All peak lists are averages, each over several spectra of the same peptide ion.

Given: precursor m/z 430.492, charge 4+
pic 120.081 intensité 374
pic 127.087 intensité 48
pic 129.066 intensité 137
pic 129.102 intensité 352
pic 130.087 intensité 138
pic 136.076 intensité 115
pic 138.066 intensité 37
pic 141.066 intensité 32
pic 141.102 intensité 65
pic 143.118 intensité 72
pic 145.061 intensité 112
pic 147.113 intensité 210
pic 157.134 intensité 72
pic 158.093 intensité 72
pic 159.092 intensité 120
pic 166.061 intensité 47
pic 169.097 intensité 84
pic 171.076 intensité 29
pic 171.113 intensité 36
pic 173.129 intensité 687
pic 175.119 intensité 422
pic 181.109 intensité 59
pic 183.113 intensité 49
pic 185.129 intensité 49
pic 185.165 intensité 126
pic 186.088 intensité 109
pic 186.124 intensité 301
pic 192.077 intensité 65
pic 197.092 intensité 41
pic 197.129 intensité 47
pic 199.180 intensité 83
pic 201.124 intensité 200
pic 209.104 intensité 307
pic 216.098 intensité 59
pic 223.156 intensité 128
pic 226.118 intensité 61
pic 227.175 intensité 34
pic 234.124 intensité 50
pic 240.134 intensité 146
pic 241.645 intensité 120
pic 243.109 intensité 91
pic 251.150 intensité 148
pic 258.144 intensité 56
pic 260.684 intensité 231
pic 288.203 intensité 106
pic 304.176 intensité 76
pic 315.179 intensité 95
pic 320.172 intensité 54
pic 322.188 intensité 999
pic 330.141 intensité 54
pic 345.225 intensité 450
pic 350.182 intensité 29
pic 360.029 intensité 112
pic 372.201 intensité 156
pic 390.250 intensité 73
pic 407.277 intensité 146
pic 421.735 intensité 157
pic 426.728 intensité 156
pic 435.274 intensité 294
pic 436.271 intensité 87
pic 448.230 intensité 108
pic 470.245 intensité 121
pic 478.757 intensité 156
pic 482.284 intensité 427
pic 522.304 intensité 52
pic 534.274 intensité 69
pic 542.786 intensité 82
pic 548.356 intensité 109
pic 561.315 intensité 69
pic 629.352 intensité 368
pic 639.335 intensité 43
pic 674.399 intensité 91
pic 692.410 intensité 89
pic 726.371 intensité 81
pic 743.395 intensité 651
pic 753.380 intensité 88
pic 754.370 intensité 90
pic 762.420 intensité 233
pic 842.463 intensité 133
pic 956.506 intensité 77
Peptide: LAHILSGANVNFHGLR, confident, 99%
Modified residues: none
Molecular formula: C77H123N25O20
Explained intensity: 72%
Bond coverage: 14 of 15
Protein's organism: Escherichia coli
Order taken from the database: L1-A2
Explained peaks: b(3) = 322.188, internal LS-28 = 173.129, y(6) = 743.395, y(3) = 345.225, y(4) = 482.284, y(1) = 175.119, immonium F = 120.081, y(5) = 629.352, internal AH = 209.104, b(4) = 435.274, internal LS = 201.124, y(7)^2 = 421.735, y(6)^2 = 372.201, y(8)^2 = 478.757, internal HI = 251.150, a(4) = 407.277, internal LSG-18 = 240.134, internal GA = 129.066, y(7) = 842.463, internal HI-28 = 223.156, y(8)-17^2 = 470.245, y(4)^2 = 241.645, internal SG = 145.061, internal AN = 186.088, b(5) = 548.356, y(2) = 288.203, y(5)^2 = 315.179, internal GAN = 243.109, b(7)-18 = 674.399, b(7) = 692.410, b(4) 13C = 436.271, internal IL-28 = 199.180, y(10)^2 = 542.786, y(6)-17 = 726.371, y(8) = 956.506, b(3)-18 = 304.176, internal GL-28 = 143.118, a(2) = 157.134, y(1)-17 = 158.093, y(10)-17^2 = 534.274, internal SGA = 216.098, internal AH-28 = 181.109, internal LSG = 258.144, internal SGAN = 330.141, internal LS-18 = 183.113, b(2) = 185.129, internal GL = 171.113, internal IL = 227.175

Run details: This sample is of Escherichia coli origin. Acquired with HCD fragmentation.